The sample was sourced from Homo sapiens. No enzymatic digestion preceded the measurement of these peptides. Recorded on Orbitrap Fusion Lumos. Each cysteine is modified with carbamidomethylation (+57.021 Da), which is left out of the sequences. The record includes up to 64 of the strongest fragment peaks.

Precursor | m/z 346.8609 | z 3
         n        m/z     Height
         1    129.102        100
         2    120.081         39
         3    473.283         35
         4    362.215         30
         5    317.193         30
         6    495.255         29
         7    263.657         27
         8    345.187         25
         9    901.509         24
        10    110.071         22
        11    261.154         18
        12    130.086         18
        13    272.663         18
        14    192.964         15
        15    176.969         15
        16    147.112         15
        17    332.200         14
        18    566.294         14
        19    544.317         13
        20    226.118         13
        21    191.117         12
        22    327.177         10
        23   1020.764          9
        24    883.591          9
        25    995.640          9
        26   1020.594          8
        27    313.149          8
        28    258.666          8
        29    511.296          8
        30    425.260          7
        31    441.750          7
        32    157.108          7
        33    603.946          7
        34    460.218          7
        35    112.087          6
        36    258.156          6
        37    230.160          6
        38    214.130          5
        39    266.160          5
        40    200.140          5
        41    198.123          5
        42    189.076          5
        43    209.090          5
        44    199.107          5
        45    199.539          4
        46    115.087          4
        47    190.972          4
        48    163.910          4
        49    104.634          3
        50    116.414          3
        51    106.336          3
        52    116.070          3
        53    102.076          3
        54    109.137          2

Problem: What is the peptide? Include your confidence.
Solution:
- RTSKAFSNK | near certain

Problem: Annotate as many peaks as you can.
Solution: y1 147.112, y2 261.154, y4 495.255, y5 566.294, b2 258.156, b3 345.187, b4 473.283, b5 544.317, b5++ 272.663, y1-H2O 129.102, y1-NH3 130.086, b3-H2O 327.177, b5-H2O++ 263.657, a2 230.160, a3 317.193, int. KA 200.140, imm. R-NH3 112.087, imm. F 120.081

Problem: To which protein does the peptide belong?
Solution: Exportin-T (XPOT, O43592), residues 660 to 668.

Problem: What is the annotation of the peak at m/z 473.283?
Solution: Identity of m/z 473.283: b4 - the first 4 residues (RTSK), charge 1+.

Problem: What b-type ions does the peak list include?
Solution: b2, b3, b4 and b5.

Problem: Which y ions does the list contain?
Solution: y1, y2, y4 and y5.